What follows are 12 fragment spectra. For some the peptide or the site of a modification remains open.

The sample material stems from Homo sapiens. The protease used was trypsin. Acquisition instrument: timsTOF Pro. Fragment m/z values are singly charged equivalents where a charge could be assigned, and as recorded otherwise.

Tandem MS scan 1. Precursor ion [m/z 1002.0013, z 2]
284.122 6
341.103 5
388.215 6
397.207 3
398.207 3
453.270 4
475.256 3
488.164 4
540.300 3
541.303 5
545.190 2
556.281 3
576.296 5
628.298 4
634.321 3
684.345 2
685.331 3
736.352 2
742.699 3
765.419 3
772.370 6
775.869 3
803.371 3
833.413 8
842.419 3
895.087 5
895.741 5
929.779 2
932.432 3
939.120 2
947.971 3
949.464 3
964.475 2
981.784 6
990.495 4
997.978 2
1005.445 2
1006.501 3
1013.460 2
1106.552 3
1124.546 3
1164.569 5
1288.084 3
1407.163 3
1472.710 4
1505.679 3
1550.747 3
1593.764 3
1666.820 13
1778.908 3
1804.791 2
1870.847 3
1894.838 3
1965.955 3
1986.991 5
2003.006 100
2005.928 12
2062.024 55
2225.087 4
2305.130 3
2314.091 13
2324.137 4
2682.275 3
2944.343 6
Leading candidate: IPEISIQ(+0.98)DMTAQVTSPSGK
Certainty: 0.70
Other contenders: none
Peak annotations: 388.215 -> y4; 475.256 -> y5; 576.296 -> y6; 1106.552 -> y11; 1550.747 -> y15; 775.869 -> y15²⁺; 453.270 -> b4; 540.300 -> b5; 2003.006 -> p

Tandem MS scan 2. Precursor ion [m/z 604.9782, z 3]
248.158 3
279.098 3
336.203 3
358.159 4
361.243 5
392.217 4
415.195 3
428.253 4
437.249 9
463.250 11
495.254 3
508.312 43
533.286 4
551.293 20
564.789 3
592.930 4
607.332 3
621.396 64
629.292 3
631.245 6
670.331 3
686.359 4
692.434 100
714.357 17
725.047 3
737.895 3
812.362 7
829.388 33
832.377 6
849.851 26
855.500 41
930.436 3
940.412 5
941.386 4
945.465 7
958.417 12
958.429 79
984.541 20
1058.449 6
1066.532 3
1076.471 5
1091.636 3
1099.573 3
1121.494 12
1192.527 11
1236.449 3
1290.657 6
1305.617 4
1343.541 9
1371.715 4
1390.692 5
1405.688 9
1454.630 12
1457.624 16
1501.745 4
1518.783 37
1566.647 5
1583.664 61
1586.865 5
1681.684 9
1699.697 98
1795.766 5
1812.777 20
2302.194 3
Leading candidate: VVHTNYDEYAIFLTK
Certainty: 0.99
Other contenders: none
Error: +1.9 ppm | Bond coverage: 11 of 14 | Protein's organism: Homo sapiens | Stretches of unproven order: V1-H3, T14-K15
Peak annotations: 248.158 -> y2; 361.243 -> y3; 508.312 -> y4; 621.396 -> y5; 692.434 -> y6; 855.500 -> y7; 428.253 -> y7²⁺; 984.541 -> y8; 1099.573 -> y9; 336.203 -> b3; 437.249 -> b4; 551.293 -> b5; 714.357 -> b6; 829.388 -> b7; 415.195 -> b7²⁺; 958.429 -> b8; 1121.494 -> b9; 1192.527 -> b10; 1305.617 -> b11; 533.286 -> b5-H2O; 812.362 -> b7-NH3; 940.412 -> b8-H2O; 941.386 -> b8-NH3; 686.359 -> a6; 930.436 -> a8; 279.098 -> YD internal

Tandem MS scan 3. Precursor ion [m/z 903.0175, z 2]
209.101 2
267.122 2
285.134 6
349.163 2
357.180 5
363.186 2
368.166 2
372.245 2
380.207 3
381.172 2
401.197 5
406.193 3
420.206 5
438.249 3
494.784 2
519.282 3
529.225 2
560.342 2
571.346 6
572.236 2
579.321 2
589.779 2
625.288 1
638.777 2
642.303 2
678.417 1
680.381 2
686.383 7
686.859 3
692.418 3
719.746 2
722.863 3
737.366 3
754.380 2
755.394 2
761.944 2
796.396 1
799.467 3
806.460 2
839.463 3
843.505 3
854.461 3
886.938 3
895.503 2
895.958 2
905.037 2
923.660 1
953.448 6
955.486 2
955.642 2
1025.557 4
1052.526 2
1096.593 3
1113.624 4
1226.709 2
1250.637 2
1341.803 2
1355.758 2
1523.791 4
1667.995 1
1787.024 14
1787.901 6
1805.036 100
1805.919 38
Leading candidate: HAGTVLLNSLLDTVPVR
Certainty: 0.85
Other contenders: none
Error: -0.1 ppm | Bond coverage: 8 of 16 | Protein's organism: Homo sapiens | Stretches of unproven order: G3-L6, S9-L10, T13-R17
Peak annotations: 571.346 -> y5; 686.383 -> y6; 799.467 -> y7; 1113.624 -> y10; 1226.709 -> y11; 1667.995 -> y16; 209.101 -> b2; 579.321 -> b6; 692.418 -> b7; 806.460 -> b8; 1096.593 -> y10-NH3; 761.944 -> y14-NH3²⁺; 349.163 -> b4-H2O; 438.249 -> b9-H2O²⁺; 494.784 -> b10-H2O²⁺; 1805.036 -> p

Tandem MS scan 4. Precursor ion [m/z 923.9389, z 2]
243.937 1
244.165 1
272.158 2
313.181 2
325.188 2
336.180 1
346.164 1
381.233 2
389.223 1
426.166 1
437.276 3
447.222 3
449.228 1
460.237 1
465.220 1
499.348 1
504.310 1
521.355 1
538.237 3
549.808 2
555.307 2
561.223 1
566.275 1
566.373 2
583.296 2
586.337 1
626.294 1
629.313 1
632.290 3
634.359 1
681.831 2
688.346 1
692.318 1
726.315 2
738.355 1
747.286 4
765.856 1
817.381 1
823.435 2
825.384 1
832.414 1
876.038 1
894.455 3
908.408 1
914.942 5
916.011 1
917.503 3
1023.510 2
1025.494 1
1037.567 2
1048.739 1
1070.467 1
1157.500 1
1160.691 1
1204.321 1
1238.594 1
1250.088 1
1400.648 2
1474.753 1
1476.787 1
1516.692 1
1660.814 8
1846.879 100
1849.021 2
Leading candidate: ADLFYDVEALDLESPK with a sodium ion in place of a proton (+21.982 Da); the site is not settled
Certainty: 0.40
Other contenders: none
Peak annotations: 244.165 -> y2; 460.237 -> y4; 894.455 -> y8; 1023.510 -> y9; 1400.648 -> y12; 1660.814 -> y14; 447.222 -> b4; 1516.692 -> b13; 313.181 -> y3-H2O; 555.307 -> y5-H2O; 692.318 -> y6-H2O; 765.856 -> y13-NH3²⁺; 272.158 -> a3; 914.942 -> p-H2O²⁺; 1846.879 -> p

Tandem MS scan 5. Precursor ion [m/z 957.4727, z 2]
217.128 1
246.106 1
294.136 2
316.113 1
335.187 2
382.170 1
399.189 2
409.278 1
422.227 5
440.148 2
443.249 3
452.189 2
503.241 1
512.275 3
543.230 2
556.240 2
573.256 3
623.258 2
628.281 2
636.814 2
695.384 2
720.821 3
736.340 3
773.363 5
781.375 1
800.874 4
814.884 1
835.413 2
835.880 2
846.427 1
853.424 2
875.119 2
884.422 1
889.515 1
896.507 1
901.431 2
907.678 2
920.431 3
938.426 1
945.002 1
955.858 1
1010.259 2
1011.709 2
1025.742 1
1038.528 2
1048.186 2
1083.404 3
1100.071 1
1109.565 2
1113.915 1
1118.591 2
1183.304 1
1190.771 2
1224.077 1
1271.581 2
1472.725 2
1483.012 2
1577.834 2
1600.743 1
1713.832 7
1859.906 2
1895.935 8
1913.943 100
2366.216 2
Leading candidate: LSLESLTSYFSIESSTK, carrying a sodium ion in place of a proton (+21.982 Da) at an undetermined site
Certainty: 0.90
Other contenders: none
Protein's organism: Homo sapiens
Peak annotations: 335.187 -> y3; 422.227 -> y4; 573.256 -> y5; 773.363 -> y7; 920.431 -> y8; 1271.581 -> y11; 736.340 -> y13²⁺; 1600.743 -> y14; 800.874 -> y14²⁺; 1713.832 -> y15; 443.249 -> b4; 512.275 -> b5-H2O; 1913.943 -> p

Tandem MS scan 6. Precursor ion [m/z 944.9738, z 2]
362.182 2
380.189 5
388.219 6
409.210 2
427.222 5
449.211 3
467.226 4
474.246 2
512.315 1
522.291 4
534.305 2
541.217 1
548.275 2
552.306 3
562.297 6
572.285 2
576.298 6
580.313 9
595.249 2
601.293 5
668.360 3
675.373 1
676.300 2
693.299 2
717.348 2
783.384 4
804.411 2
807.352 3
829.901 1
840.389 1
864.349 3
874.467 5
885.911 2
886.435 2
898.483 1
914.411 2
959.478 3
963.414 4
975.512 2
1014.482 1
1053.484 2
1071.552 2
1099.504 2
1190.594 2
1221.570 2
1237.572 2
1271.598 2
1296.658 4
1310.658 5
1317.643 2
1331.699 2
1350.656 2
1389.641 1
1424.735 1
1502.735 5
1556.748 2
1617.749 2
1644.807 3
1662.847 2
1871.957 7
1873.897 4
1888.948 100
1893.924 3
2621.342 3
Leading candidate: PEISIQDMTAQVTSPSGK
Certainty: 0.99
Other contenders: none
Error: +4.4 ppm | Bond coverage: 9 of 17 | Protein's organism: Homo sapiens | Stretches of unproven order: P1-E2, I3-S4, I5-Q6, A10-Q11, T13-S14, P15-K18
Peak annotations: 388.219 -> y4; 576.298 -> y6; 675.373 -> y7; 874.467 -> y9; 975.512 -> y10; 1221.570 -> y12; 1662.847 -> y16; 427.222 -> b4; 668.360 -> b6; 783.384 -> b7; 914.411 -> b8; 1644.807 -> y16-H2O; 409.210 -> b4-H2O; 522.291 -> b5-H2O; 886.435 -> a8

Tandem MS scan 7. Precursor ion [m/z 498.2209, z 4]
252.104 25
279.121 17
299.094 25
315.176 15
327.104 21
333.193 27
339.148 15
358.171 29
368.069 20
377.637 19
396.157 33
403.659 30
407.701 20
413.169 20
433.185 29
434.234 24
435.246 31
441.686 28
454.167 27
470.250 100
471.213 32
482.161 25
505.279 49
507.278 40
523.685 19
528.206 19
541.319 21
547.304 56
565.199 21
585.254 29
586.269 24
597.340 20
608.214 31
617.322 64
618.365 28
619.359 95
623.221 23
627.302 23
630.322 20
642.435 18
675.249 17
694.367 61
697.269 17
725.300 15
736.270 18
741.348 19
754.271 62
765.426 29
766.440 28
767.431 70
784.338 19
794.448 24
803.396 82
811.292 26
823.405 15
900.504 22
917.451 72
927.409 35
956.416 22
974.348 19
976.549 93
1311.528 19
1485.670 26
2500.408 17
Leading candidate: YGDNN(+0.98)HSQGVNWFHWK
Certainty: 0.40
Other contenders: YGDN(+0.98)NHSQGVNWFHWK - 0.35; YGDNNHSQ(+0.98)GVNWFHWK - 0.10
Protein's organism: Homo sapiens
Peak annotations under the best match: 333.193 -> y2; 470.250 -> y3; 617.322 -> y4; 803.396 -> y5; 917.451 -> y6; 565.199 -> b5; 974.348 -> b9; 528.206 -> b10-H2O²⁺

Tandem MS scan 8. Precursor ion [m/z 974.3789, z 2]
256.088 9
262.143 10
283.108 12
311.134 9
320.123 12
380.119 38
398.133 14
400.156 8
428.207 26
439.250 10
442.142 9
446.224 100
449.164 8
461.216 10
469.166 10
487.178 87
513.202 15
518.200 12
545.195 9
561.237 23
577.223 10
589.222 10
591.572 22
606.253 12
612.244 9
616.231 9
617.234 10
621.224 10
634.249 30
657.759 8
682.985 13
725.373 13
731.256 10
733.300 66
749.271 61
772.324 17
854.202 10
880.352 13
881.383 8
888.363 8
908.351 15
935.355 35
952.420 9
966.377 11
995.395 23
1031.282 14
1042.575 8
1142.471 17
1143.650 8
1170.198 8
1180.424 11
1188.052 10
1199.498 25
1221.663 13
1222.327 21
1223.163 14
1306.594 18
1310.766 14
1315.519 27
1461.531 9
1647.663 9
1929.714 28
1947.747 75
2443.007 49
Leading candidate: GDAGDAFDGFDFGDDPSDK
Certainty: 0.99
Other contenders: none
Error: -0.5 ppm | Bond coverage: 11 of 18 | Protein's organism: Homo sapiens | Stretches of unproven order: G1-D2, A3-G4, D5-A6, G13-D15, P16-S17, D18-K19
Peak annotations: 262.143 -> y2; 446.224 -> y4; 733.300 -> y7; 880.352 -> y8; 995.395 -> y9; 1142.471 -> y10; 1199.498 -> y11; 657.759 -> y12²⁺; 1647.663 -> y15; 888.363 -> y17²⁺; 487.178 -> b6; 634.249 -> b7; 749.271 -> b8; 428.207 -> y4-H2O; 283.108 -> b4-H2O; 398.133 -> b5-H2O; 469.166 -> b6-H2O; 616.231 -> b7-H2O; 731.256 -> b8-H2O; 935.355 -> b10-H2O; 606.253 -> a7; 1947.747 -> p; 320.123 -> FDG internal; 449.164 -> DAFD internal

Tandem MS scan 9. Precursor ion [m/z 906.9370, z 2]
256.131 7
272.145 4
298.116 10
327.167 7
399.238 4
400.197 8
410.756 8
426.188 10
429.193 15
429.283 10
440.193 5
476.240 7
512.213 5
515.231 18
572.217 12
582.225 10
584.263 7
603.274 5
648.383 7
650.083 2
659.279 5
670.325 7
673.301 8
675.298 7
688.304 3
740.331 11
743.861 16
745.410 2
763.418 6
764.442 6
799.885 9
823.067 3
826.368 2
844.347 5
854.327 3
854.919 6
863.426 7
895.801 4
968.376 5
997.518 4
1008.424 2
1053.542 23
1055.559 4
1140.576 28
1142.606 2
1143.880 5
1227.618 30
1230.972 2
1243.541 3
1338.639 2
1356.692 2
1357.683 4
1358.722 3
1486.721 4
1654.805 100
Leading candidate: SAPAMQSSGSFNYAR(+14.02)PK
Certainty: 0.85
Other contenders: none
Error: -1.7 ppm | Bond coverage: 8 of 16 | Protein's organism: Homo sapiens | Stretches of unproven order: M5-Q6, G9-N12, Y13-K17
Peak annotations: 648.383 -> y5; 1053.542 -> y9; 1140.576 -> y10; 1227.618 -> y11; 1486.721 -> y13; 743.861 -> y13²⁺; 1654.805 -> y15; 863.426 -> y16²⁺; 256.131 -> b3; 327.167 -> b4; 673.301 -> b7; 745.410 -> y6-NH3; 1338.639 -> y12-NH3; 854.919 -> y16-NH3²⁺; 440.193 -> b5-H2O; 512.213 -> SFNY internal; 515.231 -> PAMQS internal

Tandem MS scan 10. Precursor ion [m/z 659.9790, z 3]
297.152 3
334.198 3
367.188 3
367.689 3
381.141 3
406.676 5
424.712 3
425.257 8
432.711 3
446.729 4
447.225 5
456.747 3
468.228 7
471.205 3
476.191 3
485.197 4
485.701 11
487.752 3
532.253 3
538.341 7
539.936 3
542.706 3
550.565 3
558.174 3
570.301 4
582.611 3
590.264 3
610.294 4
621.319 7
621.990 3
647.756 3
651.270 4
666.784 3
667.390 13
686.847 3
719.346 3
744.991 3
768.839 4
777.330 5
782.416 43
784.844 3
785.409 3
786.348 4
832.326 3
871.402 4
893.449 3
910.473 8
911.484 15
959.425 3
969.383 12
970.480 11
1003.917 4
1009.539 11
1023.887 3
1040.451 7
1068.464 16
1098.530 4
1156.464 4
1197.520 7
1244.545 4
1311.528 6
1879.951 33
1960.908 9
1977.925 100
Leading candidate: RKS(+79.97)QMEEVQDELIHR
Certainty: 0.80
Other contenders: none
Peak annotations: 425.257 -> y3; 538.341 -> y4; 667.390 -> y5; 334.198 -> y5²⁺; 782.416 -> y6; 910.473 -> y7; 1009.539 -> y8; 969.383 -> b7; 485.197 -> b7²⁺; 1068.464 -> b8; 1311.528 -> b10; 777.330 -> b12²⁺; 893.449 -> y7-NH3; 446.729 -> y7-H2O²⁺; 447.225 -> y7-NH3²⁺; 871.402 -> b7-H3PO4; 476.191 -> b7-H2O²⁺; 970.480 -> b8-H3PO4; 1098.530 -> b9-H3PO4; 647.756 -> b10-NH3²⁺; 1040.451 -> a8; 1977.925 -> p

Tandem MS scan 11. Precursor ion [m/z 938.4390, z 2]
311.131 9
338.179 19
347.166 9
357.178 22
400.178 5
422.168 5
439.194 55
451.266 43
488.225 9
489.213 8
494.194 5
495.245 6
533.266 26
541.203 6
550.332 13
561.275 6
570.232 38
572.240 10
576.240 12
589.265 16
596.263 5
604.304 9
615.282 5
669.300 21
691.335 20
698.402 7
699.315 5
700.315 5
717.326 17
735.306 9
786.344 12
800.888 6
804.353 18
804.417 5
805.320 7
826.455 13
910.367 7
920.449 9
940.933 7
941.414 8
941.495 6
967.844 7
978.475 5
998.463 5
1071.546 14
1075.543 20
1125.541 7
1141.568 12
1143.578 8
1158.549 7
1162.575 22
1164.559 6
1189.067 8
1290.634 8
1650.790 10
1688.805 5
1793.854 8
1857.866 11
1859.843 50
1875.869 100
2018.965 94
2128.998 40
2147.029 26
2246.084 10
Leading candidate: YNSQNQSNNQ(+0.98)FVLYR
Certainty: 0.45
Other contenders: YNSQNQSNN(+0.98)QFVLYR - 0.05
Peak annotations under the best match: 338.179 -> y2; 451.266 -> y3; 550.332 -> y4; 826.455 -> y6; 1141.568 -> y9; 735.306 -> b6; 805.320 -> b7-NH3; 1875.869 -> p

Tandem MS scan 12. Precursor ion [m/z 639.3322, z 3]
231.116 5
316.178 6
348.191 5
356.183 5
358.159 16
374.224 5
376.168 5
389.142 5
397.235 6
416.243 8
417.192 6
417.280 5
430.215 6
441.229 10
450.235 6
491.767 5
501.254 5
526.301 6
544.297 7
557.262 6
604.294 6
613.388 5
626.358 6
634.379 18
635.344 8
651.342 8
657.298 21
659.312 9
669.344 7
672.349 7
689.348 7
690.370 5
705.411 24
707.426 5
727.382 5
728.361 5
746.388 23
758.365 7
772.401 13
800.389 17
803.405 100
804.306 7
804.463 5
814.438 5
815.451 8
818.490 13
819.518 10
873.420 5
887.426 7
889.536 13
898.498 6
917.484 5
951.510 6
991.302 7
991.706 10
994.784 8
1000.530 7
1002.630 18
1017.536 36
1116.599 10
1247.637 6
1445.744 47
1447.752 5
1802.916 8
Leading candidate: IEDLPTMVTLGN(+0.98)SFLHK
Certainty: 0.85
Other contenders: none
Error: -0.7 ppm | Bond coverage: 9 of 16 | Protein's organism: Homo sapiens | Stretches of unproven order: E2-D3, P5-T6, T9-L10, S13-K17
Peak annotations: 316.178 -> y5²⁺; 746.388 -> y6; 803.405 -> y7; 1017.536 -> y9; 1116.599 -> y10; 1247.637 -> y11; 1445.744 -> y13; 1802.916 -> y16; 358.159 -> b3; 669.344 -> b6; 800.389 -> b7; 728.361 -> y6-H2O; 450.235 -> y8-NH3²⁺; 651.342 -> b6-H2O; 231.116 -> MV internal; 348.191 -> SFL internal